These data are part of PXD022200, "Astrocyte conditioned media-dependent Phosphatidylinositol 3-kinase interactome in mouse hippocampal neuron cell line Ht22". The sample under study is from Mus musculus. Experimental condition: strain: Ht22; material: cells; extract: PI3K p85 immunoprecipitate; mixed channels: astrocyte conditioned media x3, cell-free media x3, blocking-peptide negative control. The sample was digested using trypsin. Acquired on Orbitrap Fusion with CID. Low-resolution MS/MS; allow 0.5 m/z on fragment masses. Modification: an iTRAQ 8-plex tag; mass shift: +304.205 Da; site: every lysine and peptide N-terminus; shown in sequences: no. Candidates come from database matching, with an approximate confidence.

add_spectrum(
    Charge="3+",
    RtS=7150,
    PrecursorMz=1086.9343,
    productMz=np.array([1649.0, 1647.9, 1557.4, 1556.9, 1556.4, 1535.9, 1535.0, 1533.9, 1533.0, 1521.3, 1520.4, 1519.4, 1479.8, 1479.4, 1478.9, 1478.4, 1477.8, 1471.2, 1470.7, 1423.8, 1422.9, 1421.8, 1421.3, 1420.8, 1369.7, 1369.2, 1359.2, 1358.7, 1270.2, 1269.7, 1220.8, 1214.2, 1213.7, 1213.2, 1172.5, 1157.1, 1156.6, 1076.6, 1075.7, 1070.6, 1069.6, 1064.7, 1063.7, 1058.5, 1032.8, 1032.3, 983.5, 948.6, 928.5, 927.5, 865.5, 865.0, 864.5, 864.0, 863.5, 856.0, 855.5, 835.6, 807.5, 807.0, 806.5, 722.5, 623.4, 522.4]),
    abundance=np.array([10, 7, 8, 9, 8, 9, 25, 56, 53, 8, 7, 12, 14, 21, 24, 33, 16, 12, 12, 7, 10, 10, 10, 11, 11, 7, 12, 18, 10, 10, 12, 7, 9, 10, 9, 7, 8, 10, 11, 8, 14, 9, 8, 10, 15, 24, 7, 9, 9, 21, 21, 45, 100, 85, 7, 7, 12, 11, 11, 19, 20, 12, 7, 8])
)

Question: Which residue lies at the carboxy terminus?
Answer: Lysine [K].

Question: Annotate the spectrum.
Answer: 522.4 is y2 +AK, 722.5 is y4 +AE, 835.6 is y5 +L, 948.6 is y6 +L, 1220.8 is y9 +SAN, 1533.0 is y12 +PSQ, 1647.9 is y13 +D, 1420.8 is y21++, 623.4 is b3 +NGF, 864.5 is b5 +IQ, 1064.7 is b7 +SL, 806.5 is b9++ +KD, 864.0 is b10++ +D, 1063.7 is b14++, 1156.6 is b16++ +AN, 1269.7 is b18++ +LL, 1369.7 is b20++ +AE, 1478.9 is b8-H2O, 1533.9 is y12 isotope

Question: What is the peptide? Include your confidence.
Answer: NGFIQSLKDDPSQSANLLAEAK
Confidence in the match: very strong, 99%
Close rivals: none in contention

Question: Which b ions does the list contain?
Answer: b3, b5, b7, b9, b10, b14, b16, b18 and b20.

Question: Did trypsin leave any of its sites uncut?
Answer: 1; cleavage was missed after K8.